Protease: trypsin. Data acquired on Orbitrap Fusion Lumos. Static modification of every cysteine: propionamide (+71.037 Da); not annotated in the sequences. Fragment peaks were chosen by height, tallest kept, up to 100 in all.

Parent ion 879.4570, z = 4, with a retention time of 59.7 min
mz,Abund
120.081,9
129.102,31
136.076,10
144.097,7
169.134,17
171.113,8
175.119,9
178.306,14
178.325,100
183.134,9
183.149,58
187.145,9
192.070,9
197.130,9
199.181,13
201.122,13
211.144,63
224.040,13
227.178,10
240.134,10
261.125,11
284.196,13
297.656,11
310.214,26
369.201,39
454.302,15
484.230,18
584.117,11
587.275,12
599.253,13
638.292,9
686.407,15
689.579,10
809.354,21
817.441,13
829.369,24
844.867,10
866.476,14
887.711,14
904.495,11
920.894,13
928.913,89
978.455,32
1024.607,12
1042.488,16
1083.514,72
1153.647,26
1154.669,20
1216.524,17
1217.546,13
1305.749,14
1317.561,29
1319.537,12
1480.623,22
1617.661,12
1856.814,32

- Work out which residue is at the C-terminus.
  Arginine, symbol R.

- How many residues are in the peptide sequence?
  Number of residues: 33.

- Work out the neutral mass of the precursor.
  It comes to 3513.799 Da, via (m/z − 1.00728) × 4.

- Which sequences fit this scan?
  1) LLGLGIDLTQEPVPIVPAAHYTCGGVMVDDHGR - confident

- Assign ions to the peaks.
  136.076: imm Y
169.134: int(PV-CO)
171.113: int(LG)
175.119: y1
183.149: int(PI-CO)
197.130: int(PV)
199.181: a2
211.144: int(PI)
227.178: b2
240.134: int(PAA)
284.196: b3
310.214: int(VPI)
369.201: y3
454.302: b5
484.230: y4
599.253: y5
809.354: y14^2
829.369: y7
844.867: y15^2
928.913: y17^2
978.455: y18^2
1024.607: b10
1042.488: y10
1083.514: y20^2
1153.647: b11
1216.524: y11
1317.561: y12
1480.623: y13
1617.661: y14
1856.814: y17

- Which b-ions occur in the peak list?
  b2, b3, b5, b10 and b11.

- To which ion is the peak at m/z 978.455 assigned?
  The identity of the m/z 978.455 peak is y18^2: the last 18 residues (VPAAHYTCGGVMVDDHGR), charge 2+.